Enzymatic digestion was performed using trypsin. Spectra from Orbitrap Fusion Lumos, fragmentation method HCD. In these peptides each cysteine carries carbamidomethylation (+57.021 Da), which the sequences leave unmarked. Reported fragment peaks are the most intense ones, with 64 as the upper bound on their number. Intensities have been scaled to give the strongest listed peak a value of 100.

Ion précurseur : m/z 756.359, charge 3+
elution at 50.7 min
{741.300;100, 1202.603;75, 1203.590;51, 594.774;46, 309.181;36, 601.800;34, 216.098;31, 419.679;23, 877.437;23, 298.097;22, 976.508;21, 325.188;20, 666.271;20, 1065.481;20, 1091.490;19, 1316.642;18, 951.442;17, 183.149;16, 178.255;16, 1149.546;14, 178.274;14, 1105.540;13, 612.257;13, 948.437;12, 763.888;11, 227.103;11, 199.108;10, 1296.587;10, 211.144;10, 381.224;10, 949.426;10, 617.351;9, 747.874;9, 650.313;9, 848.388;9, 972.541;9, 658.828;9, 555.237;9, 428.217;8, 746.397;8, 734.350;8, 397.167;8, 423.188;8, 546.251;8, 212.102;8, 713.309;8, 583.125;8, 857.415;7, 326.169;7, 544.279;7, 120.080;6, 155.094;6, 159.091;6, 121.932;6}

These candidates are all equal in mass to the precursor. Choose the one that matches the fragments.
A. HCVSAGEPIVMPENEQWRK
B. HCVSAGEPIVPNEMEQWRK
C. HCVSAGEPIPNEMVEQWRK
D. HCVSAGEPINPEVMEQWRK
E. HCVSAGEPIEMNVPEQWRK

HCVSAGEPINPEVMEQWRK, option D.

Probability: 99%
Peak annotations: [(159.091, "immonium W"), (183.149, "internal-PI-CO"), (199.108, "internal-EP-CO"), (211.144, "internal-PI"), (212.102, "internal-NP"), (216.098, "internal-SAG"), (227.103, "internal-EP"), (298.097, "b2"), (309.181, "y4++"), (325.188, "internal-PIN"), (326.169, "internal-PEV"), (397.167, "b3"), (419.679, "b8++"), (544.279, "y8-H2O++"), (555.237, "b5"), (601.800, "y9++"), (612.257, "b6"), (617.351, "y4"), (650.313, "y10-NH3++"), (658.828, "y10++"), (713.309, "a7"), (741.300, "b7"), (746.397, "y5"), (763.888, "y12++"), (877.437, "y6"), (951.442, "b9"), (976.508, "y7"), (1065.481, "b10"), (1105.540, "y8"), (1202.603, "y9"), (1316.642, "y10")]